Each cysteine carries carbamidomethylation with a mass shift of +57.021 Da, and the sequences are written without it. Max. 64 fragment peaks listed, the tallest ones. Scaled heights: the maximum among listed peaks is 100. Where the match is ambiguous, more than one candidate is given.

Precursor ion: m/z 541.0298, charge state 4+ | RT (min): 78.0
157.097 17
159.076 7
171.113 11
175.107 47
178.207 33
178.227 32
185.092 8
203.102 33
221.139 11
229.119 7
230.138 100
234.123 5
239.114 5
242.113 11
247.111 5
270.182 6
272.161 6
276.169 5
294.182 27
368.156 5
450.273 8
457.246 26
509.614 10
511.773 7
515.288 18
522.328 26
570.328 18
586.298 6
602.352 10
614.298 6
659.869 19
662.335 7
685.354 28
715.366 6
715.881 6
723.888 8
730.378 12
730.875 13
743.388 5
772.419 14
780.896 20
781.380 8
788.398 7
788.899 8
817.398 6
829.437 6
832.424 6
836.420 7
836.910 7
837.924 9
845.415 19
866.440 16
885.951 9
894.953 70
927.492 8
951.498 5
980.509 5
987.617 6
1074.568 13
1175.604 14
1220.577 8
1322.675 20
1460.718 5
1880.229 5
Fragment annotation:
m/z 294.182: y2
m/z 457.246: y3
m/z 570.328: y4
m/z 685.354: y5
m/z 927.492: y6
m/z 1074.568: y7
m/z 1175.604: y8
m/z 1322.675: y9
m/z 730.378: y10²⁺
m/z 780.896: y11²⁺
m/z 845.415: y12²⁺
m/z 894.953: y13²⁺
m/z 951.498: y14²⁺
m/z 203.102: b2
m/z 276.169: y2-H2O
m/z 836.420: y12-H2O²⁺
m/z 836.910: y12-NH3²⁺
m/z 885.951: y13-H2O²⁺
m/z 185.092: b2-H2O
m/z 242.113: b3-H2O
m/z 175.107: a2
m/z 159.076: internal-TG
m/z 171.113: internal-GI
m/z 229.119: internal-VE
m/z 239.114: internal-TH
m/z 270.182: internal-GIV
m/z 272.161: internal-TGI
m/z 368.156: internal-ETH
m/z 730.875: y10²⁺ isotope
Top candidate: TTGIVETHFTFK[GG]DLYFK [firm, 99%]
PTMs: a diglycine remnant of ubiquitin on K12
Theoretical neutral mass: 2160.0892 Da
Backbone bonds with an ion: 14 of 16
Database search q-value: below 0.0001
Protein: Guanine nucleotide-binding protein G(i) subunit alpha-3 (GNAI3, P08754)
Location: 181-197
Residues the ladder does not order: F16-K17

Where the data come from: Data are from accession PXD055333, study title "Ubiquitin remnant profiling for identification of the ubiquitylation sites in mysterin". The sample analysed here came from Homo sapiens. Conditions of this sample: strain: HEK293T; material: cells; genotype: mysterin RZ finger mutant (H4509A) overexpression; extract: K-ε-GG ubiquitin remnant peptide enrichment. The proteins were cleaved with trypsin. The instrument was Orbitrap Fusion Lumos, and the fragmentation method was HCD.